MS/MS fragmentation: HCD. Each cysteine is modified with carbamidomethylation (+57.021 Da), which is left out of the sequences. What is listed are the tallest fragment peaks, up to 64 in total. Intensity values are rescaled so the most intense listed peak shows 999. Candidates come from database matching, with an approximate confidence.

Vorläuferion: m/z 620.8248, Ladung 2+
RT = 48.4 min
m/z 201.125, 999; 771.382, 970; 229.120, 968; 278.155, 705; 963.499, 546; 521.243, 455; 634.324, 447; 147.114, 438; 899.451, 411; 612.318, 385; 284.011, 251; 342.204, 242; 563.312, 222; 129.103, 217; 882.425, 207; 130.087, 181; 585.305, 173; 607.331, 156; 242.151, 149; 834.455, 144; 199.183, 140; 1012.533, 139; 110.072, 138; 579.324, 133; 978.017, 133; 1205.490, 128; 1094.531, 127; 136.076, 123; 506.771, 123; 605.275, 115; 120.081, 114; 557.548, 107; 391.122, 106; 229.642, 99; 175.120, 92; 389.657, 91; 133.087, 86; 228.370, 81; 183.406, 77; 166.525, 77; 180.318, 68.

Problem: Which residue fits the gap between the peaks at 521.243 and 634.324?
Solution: Between the peaks lies a gap of 113.081, matching leucine or isoleucine (L/I), for which the residue mass is 113.084.

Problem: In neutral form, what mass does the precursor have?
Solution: Neutral mass = 2 × (m/z − 1.00728) = 1239.635 Da.

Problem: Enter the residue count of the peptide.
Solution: 10 residues long.

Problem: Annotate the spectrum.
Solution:
m/z 147.114: y1
m/z 278.155: y2
m/z 521.243: y4
m/z 634.324: y5
m/z 771.382: y6
m/z 899.451: y7
m/z 1012.533: y8
m/z 506.771: y8²⁺
m/z 563.312: y9²⁺
m/z 229.120: b2
m/z 342.204: b3
m/z 607.331: b5
m/z 834.455: b7
m/z 963.499: b8
m/z 1094.531: b9
m/z 129.103: y1-H2O
m/z 130.087: y1-NH3
m/z 882.425: y7-NH3
m/z 201.125: a2
m/z 612.318: precursor-NH3²⁺
m/z 242.151: LQ internal
m/z 110.072: imm(H)

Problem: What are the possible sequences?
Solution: DLLQHINQ(deam)MK (firm, 98%)